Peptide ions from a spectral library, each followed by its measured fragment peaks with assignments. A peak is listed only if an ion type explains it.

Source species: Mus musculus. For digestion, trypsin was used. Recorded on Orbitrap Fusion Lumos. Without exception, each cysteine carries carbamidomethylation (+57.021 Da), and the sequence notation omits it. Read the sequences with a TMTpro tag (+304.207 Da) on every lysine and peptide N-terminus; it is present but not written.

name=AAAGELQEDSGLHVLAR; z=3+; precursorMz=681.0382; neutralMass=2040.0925
# mz	Relative intensity (%)	assignment
110.071	40	H immonium
171.112	17	int(GL)
175.118	25	y(1)+
187.071	17	int(GE)
237.134	7	int(HV)
242.149	8	int(LQ)
246.156	10	y(2)+
298.187	9	y(5)++
300.155	24	int(GEL)
305.214	52	whole tag
359.239	17	y(3)+
376.251	19	b(1)+
447.288	26	b(2)+
458.308	21	y(4)+
518.325	31	b(3)+
575.347	33	b(4)+
595.367	20	y(5)+
604.307	6	y(11)-NH3++
676.394	23	a(5)+
704.389	100	b(5)+
765.472	18	y(7)+
817.473	18	b(6)+
852.504	33	y(8)+
967.530	26	y(9)+
1078.564	9	y(10)-H2O+
1096.572	35	y(10)+
1207.606	16	y(11)-NH3+
1224.631	13	y(11)+
END
Probability correct: 0.99

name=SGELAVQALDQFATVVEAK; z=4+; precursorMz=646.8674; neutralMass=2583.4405
# mz	Relative intensity (%)	assignment
120.081	16	F immonium
157.133	2	int(LA-CO)
173.128	2	int(TV-CO)
185.128	3	int(LA)
200.103	3	int(QA)
201.123	6	int(TV)
228.134	7	int(VQ)
229.118	7	int(LD)
244.093	9	int(DQ)
299.171	4	int(AVQ)
300.155	2	int(GEL)
305.214	13	whole tag
357.177	5	int(LDQ)
391.161	4	int(DQF)
392.246	5	b(1)+
428.212	6	int(QALD)
449.268	4	b(2)+
451.320	48	y(1)+
522.357	36	y(2)+
550.316	5	a(3)+
578.311	57	b(3)+
633.389	5	y(3)-H2O+
651.399	32	y(3)+
663.400	6	a(4)+
691.395	63	b(4)+
734.437	5	a(5)+
750.468	19	y(4)+
762.432	100	b(5)+
833.503	2	a(6)+
849.537	3	y(5)+
861.500	38	b(6)+
950.583	3	y(6)+
989.559	11	b(7)+
1060.596	17	b(8)+
1288.707	2	b(10)+
END
Probability correct: 0.99

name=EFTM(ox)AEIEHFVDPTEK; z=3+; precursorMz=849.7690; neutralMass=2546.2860
# mz	Relative intensity (%)	assignment
110.071	84	H immonium
120.080	21	F immonium
305.214	62	whole tag
406.262	9	a(1)+
414.177	9	int(EHF)
434.257	29	b(1)+
451.320	76	y(1)+
499.230	11	int(HFVD)
553.331	9	a(2)+
580.361	16	y(2)+
581.325	20	b(2)+
664.362	20	b(3)-H2O+
682.372	30	b(3)+
704.840	10	b(9)++
760.453	9	y(4)-H2O+
765.408	17	b(4)-CH4SO+
778.461	100	y(4)+
829.407	16	b(4)+
836.446	13	b(5)-CH4SO+
893.489	19	y(5)+
965.489	44	b(6)-CH4SO+
992.561	15	y(6)+
1029.488	28	b(6)+
1078.570	21	b(7)-CH4SO+
1139.624	11	y(7)+
1207.616	31	b(8)-CH4SO+
1271.611	22	b(8)+
END
Probability correct: 0.99

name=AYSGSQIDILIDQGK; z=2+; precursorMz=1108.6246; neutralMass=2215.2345
# mz	Relative intensity (%)	assignment
136.075	5	Y immonium
216.098	4	int(SQ)
229.118	4	int(ID)
305.214	36	whole tag
342.202	8	int(IDI)
348.256	22	a(1)+
376.251	66	b(1)+
451.320	32	y(1)+
508.341	38	y(2)+
511.320	11	a(2)+
539.315	37	b(2)+
598.351	4	a(3)+
618.389	5	y(3)-H2O+
619.373	22	y(3)-NH3+
626.347	25	b(3)+
636.400	46	y(3)+
683.369	16	b(4)+
742.405	5	a(5)+
751.427	43	y(4)+
752.387	5	b(5)-H2O+
770.400	24	b(5)+
864.510	27	y(5)+
870.462	14	a(6)+
880.450	8	b(6)-H2O+
898.458	54	b(6)+
977.594	26	y(6)+
1011.542	21	b(7)+
1090.677	17	y(7)+
1126.569	100	b(8)+
1205.706	13	y(8)+
1211.661	7	a(9)+
1239.654	40	b(9)+
1318.790	3	y(9)+
1352.737	26	b(10)+
1465.822	9	b(11)+
1580.848	13	b(12)+
END
Probability correct: 0.99